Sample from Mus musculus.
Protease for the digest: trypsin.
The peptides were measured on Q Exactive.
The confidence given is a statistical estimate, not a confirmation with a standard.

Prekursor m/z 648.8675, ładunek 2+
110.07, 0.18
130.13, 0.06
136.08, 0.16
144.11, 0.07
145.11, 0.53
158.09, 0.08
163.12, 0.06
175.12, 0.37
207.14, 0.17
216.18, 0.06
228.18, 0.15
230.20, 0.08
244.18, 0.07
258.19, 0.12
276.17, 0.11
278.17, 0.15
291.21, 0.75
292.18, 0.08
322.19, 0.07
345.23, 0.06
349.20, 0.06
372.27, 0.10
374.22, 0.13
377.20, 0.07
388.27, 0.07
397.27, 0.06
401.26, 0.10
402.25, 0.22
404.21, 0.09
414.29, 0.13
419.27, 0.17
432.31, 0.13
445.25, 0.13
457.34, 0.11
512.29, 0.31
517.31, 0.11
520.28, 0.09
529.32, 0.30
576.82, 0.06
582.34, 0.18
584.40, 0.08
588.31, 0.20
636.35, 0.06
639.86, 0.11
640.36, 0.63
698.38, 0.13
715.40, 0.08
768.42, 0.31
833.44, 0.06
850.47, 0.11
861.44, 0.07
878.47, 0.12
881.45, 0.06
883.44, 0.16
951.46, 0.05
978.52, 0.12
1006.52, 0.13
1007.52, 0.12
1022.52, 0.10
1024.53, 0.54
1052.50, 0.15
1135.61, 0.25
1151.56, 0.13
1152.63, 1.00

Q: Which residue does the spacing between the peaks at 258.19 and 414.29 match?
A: Spacing 156.10 -> arginine (R), residue mass 156.10.

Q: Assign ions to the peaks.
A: 291.21 (y1), 640.36 (p-NH3++), 145.11 (tag ion), 768.42 (y4), 512.29 (b3-NH3), 529.32 (b3), 402.25 (y2-NH3), 582.34 (y3), 419.27 (y2), 136.08 (imm(Y)), 883.44 (y5), 1006.52 (b6), 414.29 (b2), 698.38 (b4-NH3), 878.47 (b5), 258.19 (b1), 978.52 (a6), 639.86 (p-H2O++), 850.47 (a5), 1022.52 (y6-NH3), 401.26 (y2-H2O), 520.28 (y6++), 715.40 (b4), 230.20 (a1), 861.44 (b5-NH3), 349.20 (b4-H2O++), 397.27 (b2-NH3)

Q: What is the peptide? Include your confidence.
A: [+144.1021]-IRDWYQK[+144.1021]
Confidence: 0.99

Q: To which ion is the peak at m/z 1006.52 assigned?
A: m/z 1006.52 is identified as b6, representing the first 6 residues (IRDWYQ), charge 1+.